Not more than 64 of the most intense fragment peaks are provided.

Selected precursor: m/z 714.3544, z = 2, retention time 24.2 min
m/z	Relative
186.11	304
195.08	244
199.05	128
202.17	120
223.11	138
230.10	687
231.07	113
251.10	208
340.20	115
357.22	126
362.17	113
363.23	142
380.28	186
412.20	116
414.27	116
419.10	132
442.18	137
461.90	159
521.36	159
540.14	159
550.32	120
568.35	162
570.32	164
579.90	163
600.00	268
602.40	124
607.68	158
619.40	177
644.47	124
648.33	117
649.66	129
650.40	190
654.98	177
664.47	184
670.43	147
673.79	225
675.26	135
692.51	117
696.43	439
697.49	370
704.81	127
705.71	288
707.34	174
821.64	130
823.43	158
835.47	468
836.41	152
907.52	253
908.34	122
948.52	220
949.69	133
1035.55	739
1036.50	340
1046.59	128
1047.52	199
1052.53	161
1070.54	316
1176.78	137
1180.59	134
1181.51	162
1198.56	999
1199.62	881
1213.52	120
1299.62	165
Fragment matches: 707.34 [y6], 907.52 [y8], 1070.54 [y9], 1198.56 [y10], 600.00 [y10²⁺], 1299.62 [y11], 650.40 [y11²⁺], 230.10 [b2], 521.36 [b4], 1052.53 [b9], 1180.59 [b10], 1181.51 [y10-NH3], 340.20 [b3-H2O], 202.17 [a2], 908.34 [y8 iso1], 1199.62 [y10 iso1]
Candidate sequences: {"KTQYSLTDDQTK": "99%"}
Modified residues: none | Calculated mass: 1426.6940 Da | Error: +0.2 ppm | Bonds covered: 7 of 11 | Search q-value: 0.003 | Neutral mass: 1426.694 Da | Residues whose order the peaks leave open: S5-L6, T7-D9, T11-K12

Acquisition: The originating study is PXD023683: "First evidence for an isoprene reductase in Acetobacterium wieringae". Digestion enzyme: trypsin. Precursors were fragmented using HCD; instrument: Orbitrap Fusion Lumos. Low-resolution MS/MS; allow 0.5 m/z on fragment masses.